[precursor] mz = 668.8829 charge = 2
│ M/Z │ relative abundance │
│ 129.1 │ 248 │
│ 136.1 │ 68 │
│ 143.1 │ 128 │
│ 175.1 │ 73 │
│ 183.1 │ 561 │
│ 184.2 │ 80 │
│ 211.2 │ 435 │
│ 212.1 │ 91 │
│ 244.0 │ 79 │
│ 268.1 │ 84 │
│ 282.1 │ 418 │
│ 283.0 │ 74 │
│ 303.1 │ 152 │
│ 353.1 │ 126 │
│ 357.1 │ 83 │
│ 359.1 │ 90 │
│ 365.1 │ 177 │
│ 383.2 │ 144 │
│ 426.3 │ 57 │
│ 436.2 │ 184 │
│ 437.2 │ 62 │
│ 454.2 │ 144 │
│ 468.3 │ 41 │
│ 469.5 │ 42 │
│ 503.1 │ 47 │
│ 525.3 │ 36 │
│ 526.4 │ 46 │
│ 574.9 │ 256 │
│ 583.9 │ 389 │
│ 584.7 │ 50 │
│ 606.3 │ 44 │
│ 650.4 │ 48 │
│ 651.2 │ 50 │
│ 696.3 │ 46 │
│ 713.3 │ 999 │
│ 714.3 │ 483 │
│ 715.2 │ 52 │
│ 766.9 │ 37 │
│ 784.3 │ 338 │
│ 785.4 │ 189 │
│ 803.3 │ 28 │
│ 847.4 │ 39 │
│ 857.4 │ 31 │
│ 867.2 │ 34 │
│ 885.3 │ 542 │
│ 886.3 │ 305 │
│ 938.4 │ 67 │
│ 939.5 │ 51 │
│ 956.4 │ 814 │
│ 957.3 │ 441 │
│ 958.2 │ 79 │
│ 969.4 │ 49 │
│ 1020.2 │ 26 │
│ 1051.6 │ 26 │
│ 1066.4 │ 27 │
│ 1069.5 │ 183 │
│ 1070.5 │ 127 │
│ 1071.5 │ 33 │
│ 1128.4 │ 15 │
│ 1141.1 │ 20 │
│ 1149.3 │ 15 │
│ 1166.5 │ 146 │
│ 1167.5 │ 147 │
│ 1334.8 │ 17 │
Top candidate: AVPLATAPIAEQR [high, 99%]
PTMs: none
Theoretical neutral mass: 1335.7510 Da
Error: +0.1 ppm
Intensity explained: 61%
Bond coverage: 9 of 12
Neutral mass: 1335.751 Da
Residues the ladder does not order: A1-V2, P8-I9, A10-E11
Annotated peaks: a(2) (143.1); y(1) (175.1); b(3) (268.1); y(2) (303.1); a(4) (353.1); y(6)++ (357.1); y(4) (503.1); a(6) (525.3); y(11)-H2O++ (574.9); y(11)++ (583.9); b(7)-H2O (606.3); y(6)-NH3 (696.3); y(6) (713.3); y(6) 13C (714.3); y(7) (784.3); y(7) 13C (785.4); y(8) (885.3); y(8) 13C (886.3); y(9)-H2O (938.4); y(9) (956.4); y(9) 13C (957.3); y(10)-H2O (1051.6); y(10) (1069.5); y(10) 13C (1070.5); y(11) (1166.5)

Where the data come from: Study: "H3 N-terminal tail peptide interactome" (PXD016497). Taxonomy: Xenopus laevis. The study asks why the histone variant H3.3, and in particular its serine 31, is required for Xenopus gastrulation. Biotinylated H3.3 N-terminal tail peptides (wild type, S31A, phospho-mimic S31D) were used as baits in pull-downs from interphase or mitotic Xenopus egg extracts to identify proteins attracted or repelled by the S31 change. Experimental condition: material: egg extract; extract: biotinylated H3.3 N-terminal tail peptide pull-down, streptavidin beads. Proteolytic enzyme: trypsin. The instrument in this experiment was Orbitrap Fusion; ions were fragmented by HCD. Expect fragment mass errors of up to 0.5 m/z.